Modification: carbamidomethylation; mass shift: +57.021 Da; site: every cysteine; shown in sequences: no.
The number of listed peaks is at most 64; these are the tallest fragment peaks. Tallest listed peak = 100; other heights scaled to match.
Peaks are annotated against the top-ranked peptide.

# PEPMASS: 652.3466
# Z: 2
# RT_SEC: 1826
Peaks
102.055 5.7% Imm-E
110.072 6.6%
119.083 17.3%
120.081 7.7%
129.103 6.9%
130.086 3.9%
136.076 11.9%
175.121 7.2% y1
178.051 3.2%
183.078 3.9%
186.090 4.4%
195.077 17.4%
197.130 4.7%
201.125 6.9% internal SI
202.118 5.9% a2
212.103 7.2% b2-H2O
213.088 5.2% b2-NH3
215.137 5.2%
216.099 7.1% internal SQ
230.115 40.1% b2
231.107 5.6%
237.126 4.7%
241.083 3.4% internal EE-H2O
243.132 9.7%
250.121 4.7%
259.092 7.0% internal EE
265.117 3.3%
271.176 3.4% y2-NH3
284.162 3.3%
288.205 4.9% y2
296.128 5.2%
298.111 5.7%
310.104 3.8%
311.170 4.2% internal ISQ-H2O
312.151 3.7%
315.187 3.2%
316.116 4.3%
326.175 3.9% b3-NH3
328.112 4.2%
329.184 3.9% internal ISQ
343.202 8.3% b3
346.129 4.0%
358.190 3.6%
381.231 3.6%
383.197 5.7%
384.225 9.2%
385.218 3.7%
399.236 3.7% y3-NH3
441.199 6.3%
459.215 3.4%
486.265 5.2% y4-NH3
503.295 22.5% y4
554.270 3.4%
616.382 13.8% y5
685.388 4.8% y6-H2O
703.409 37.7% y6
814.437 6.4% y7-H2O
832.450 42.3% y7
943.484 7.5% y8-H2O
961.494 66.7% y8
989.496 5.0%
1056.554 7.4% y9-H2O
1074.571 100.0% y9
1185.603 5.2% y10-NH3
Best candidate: TQLEESISQLR - 0.99
Modified residues: none
Molecular formula: C54H94N16O21
Theoretical neutral mass: 1302.6779 Da
Precursor error: +0.5 ppm
Share of listed intensity explained: 69%
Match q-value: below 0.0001
Measured neutral mass: 1302.679 Da

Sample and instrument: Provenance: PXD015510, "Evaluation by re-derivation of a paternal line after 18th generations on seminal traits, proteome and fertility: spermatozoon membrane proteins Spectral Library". Source organism: Oryctolagus cuniculus cuniculus. Sample details: strain: paternal line R; material: spermatozoa. Cleaved with trypsin. Run on TripleTOF 5600.